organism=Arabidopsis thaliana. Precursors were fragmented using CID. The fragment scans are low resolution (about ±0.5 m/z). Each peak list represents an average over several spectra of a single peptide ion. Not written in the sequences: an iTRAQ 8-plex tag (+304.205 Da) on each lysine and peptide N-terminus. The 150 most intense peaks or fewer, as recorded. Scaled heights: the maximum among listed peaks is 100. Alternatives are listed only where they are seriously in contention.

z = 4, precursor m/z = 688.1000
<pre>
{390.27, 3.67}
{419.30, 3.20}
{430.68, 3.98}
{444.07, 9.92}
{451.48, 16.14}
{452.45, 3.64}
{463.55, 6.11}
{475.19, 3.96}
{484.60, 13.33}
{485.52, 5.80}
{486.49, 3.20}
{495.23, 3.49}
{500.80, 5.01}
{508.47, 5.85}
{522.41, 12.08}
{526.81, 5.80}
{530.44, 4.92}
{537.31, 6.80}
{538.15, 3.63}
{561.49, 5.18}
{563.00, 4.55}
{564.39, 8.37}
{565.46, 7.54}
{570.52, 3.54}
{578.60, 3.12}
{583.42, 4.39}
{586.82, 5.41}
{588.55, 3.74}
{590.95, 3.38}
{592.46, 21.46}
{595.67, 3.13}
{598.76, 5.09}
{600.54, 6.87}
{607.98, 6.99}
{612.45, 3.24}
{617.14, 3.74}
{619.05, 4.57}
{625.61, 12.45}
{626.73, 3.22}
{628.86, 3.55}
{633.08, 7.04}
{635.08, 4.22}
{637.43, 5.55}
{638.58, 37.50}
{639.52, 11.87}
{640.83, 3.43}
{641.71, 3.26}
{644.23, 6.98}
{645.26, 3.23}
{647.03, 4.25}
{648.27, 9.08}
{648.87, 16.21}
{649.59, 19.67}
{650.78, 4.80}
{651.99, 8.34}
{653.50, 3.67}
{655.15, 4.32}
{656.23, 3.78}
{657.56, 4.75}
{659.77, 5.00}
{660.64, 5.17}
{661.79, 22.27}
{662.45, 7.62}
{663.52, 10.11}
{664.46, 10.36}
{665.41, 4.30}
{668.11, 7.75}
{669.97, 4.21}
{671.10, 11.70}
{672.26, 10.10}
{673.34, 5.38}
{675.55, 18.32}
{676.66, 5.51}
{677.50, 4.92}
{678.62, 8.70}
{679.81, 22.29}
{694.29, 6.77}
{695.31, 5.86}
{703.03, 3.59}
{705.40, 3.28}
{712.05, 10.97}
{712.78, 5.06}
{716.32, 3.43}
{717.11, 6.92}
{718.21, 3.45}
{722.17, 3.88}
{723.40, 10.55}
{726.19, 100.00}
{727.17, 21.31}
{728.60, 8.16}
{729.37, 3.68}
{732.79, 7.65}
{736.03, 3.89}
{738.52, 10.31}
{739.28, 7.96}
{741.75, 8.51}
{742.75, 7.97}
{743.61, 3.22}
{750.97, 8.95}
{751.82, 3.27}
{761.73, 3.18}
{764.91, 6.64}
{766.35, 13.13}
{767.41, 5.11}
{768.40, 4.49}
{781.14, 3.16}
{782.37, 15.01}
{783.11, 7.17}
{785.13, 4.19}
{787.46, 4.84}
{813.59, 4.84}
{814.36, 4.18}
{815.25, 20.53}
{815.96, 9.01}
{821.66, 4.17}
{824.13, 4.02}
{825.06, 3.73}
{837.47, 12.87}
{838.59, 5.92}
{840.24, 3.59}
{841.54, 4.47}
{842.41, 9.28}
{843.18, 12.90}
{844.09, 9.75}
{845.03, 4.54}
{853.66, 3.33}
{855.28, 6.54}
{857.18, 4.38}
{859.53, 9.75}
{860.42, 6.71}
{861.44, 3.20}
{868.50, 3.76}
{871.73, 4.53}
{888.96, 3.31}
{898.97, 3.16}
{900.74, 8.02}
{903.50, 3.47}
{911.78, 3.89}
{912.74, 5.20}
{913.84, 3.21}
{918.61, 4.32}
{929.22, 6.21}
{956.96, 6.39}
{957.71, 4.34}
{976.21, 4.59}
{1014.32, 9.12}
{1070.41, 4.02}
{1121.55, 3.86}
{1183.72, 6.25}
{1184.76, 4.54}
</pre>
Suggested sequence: FLGHNGEINTIQGNLNWM(ox)QSR
Conf.: good
Alternative assignments: FLGHNGEINTIQGNLNW(ox)MQSR [speculative]
These differ only in where the modification sits.
Modifications: oxidation on M18
Theoretical neutral mass: 2748.3709 Da
From protein: Ferredoxin-dependent glutamate synthase 1, chloroplastic/mitochondrial (GLU1, Q9ZNZ7)
Location: 333-353
Assigned peaks (top candidate):
- y3, 390.27
- y10^2, 625.61
- y5, 723.40
- b11^2, 750.97
- b12^2, 815.25
- y6, 837.47
- y6 13C, 838.59
- b14^2, 900.74
- b16^2, 1014.32
- y9, 1121.55